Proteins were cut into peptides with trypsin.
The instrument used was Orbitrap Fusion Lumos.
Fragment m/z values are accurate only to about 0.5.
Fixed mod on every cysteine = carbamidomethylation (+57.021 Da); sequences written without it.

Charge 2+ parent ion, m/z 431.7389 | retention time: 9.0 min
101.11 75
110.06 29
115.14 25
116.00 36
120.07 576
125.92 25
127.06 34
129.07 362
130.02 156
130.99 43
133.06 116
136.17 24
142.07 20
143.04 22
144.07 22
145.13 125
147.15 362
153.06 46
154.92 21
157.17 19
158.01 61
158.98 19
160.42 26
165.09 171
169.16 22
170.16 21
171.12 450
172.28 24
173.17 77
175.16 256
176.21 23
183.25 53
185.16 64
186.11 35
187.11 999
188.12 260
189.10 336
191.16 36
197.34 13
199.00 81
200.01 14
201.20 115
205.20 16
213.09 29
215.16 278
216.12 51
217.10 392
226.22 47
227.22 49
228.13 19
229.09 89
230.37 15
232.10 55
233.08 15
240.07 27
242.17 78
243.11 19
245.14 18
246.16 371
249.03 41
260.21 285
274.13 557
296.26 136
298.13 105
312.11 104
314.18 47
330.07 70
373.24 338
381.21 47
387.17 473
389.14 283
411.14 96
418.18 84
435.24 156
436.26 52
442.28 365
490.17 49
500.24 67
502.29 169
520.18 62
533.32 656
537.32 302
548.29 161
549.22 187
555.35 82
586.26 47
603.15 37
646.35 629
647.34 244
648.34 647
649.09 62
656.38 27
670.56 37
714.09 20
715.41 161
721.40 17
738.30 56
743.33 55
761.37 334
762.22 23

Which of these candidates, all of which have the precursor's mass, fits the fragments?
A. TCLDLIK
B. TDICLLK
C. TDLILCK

(B)
In terms of matched b and y ions, the counts are 8 for A, 11 for B and 7 for C.

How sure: high, 99%
Fragment matches:
129.07,y1-H2O
147.15,y1
189.10,a2
199.00,b2-H2O
217.10,b2
242.17,y2-H2O
260.21,y2
312.11,b3-H2O
373.24,y3
490.17,b4
533.32,y4
646.35,y5
647.34,y5 13C
761.37,y6
762.22,y6 13C